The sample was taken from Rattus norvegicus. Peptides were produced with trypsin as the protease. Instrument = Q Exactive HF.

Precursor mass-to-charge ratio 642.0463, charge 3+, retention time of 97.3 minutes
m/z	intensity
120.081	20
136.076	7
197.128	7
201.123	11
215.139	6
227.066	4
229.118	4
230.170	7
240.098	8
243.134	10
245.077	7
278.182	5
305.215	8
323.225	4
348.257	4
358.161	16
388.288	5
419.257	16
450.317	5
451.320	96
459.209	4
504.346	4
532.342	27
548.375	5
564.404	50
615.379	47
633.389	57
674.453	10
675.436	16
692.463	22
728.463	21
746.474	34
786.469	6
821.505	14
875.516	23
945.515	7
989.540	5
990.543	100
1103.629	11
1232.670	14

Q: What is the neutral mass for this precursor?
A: Mass (neutral) 1923.117 Da, computed as (m/z − 1.00728) × 3.

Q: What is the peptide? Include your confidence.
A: [TMTpro]-NITLEDLEQLK[TMTpro] (0.99)

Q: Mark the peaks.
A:
990.543,b6
451.320,y1
633.389,b3
564.404,y2
615.379,b3-H2O
746.474,b4
532.342,b2
875.516,b5
692.463,y3
728.463,b4-H2O
675.436,y3-NH3
358.161,int(LED)
419.257,b1
821.505,y4
1232.670,b8
1103.629,b7
201.123,int(DL-CO)
674.453,y3-H2O
243.134,int(LE)
305.215,intact tag
197.128,int(IT-H2O)
245.077,int(ED)
215.139,int(IT)
504.346,a2
227.066,int(ED-H2O)
229.118,int(DL)
459.209,int(TLED)